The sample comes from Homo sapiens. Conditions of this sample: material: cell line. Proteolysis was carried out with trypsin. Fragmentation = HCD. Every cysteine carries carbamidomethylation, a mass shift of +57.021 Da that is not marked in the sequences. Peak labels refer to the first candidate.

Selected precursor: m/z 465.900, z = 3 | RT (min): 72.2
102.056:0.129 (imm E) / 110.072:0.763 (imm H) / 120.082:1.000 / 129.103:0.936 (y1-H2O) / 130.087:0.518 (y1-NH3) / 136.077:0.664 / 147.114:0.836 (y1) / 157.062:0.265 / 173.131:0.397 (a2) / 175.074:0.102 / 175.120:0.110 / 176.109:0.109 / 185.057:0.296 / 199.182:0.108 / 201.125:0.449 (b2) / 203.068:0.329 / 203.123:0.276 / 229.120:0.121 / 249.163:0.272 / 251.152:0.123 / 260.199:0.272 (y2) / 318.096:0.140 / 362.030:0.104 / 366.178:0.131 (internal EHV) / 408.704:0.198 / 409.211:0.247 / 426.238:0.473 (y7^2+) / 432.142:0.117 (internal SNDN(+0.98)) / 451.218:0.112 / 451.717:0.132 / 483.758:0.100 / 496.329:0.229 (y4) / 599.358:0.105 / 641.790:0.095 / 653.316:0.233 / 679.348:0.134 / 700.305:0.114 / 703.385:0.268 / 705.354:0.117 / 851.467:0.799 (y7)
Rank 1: ISNDN(+0.98)PEEHVLK [leaning, 80%]; else ISN(+0.98)DNPEEHVLK [doubtful, 20%]
Protein's organism: Homo sapiens